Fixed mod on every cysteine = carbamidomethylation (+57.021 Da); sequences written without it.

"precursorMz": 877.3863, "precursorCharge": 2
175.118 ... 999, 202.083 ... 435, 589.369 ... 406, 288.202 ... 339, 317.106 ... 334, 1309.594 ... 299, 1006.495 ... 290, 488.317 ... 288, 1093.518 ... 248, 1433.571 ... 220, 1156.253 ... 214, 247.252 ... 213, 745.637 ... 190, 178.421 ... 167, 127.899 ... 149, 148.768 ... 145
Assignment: SNDQDTSECQTSLIR
Probability correct: 99%
Lower-ranked matches: none in contention
Molecular formula: C67H112N22O31S; Calculated monoisotopic mass: 1752.7585 Da; Mass error: -0.2 ppm; Bond coverage: 9 of 14
Peaks accounted for:
175.118: y1
202.083: b2
589.369: y5
288.202: y2
317.106: b3
1309.594: y11
1006.495: y8
488.317: y4
1093.518: y9

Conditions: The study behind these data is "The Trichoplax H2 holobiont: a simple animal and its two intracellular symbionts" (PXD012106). Source organism: Trichoplax sp. H2. Metaproteomics of whole Trichoplax H2 animals hosting two intracellular bacterial symbionts. Pooled samples of 10 or 30 individuals were analysed to characterise symbiont physiology. No experimental contrast between conditions is designed. Sample details: material: whole animals. Peptides were generated by digestion with trypsin. Spectra were acquired by HCD fragmentation; the instrument was Q Exactive.